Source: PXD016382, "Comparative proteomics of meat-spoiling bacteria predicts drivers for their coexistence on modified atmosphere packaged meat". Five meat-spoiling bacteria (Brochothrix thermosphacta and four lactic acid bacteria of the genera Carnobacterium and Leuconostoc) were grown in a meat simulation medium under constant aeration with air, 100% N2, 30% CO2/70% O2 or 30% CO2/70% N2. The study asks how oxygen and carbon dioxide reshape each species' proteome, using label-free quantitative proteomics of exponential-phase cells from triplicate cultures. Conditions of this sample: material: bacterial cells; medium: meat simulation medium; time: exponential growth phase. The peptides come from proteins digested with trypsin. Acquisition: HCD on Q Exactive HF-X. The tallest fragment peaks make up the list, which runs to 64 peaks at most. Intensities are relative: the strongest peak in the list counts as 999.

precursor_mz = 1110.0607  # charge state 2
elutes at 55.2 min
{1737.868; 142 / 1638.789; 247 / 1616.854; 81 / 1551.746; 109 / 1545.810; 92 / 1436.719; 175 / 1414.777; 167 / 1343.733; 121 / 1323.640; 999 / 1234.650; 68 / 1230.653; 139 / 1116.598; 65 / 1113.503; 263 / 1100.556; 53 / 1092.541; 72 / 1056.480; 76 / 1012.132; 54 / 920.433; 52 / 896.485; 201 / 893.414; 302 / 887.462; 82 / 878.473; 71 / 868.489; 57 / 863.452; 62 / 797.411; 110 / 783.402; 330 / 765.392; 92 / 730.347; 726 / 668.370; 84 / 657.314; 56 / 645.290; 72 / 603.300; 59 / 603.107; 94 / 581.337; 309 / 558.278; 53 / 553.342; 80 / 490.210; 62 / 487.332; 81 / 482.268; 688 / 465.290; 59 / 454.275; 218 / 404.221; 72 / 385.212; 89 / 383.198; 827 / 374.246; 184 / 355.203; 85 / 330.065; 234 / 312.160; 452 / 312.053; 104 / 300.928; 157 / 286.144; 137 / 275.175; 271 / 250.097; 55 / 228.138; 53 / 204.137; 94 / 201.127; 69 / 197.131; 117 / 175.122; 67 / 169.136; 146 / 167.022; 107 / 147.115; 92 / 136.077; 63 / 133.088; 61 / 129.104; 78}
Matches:
1. PVDAVVSDLPIGYYPNDEGAK (confidence 99%)
Mass error: +12.4 ppm | Protein: Class I SAM-dependent methyltransferase (BTBSAS_10280, A0A1D2LXR1) | Location: 188-208 | Species: Brochothrix thermosphacta | Specificity: one end was not made by the enzyme | Stretches of unproven order: P1-V2, P10-I11, P15-D17, G19-A20
Marked peaks: 129.104 y1-H2O, 136.077 Imm-Y, 147.115 y1, 169.136 a2, 197.131 b2, 201.127 y2-NH3, 275.175 y3, 286.144 VDA internal, 312.160 b3, 355.203 a4, 383.198 b4, 385.212 VDAV internal, 404.221 y4, 454.275 a5, 482.268 b5, 553.342 a6, 581.337 b6, 668.370 b7, 730.347 y7, 765.392 b8-H2O, 783.402 b8, 868.489 a9, 878.473 b9-H2O, 893.414 y8, 896.485 b9, 1056.480 y9, 1113.503 y10, 1323.640 y12, 1436.719 y13, 1551.746 y14, 1638.789 y15, 1737.868 y16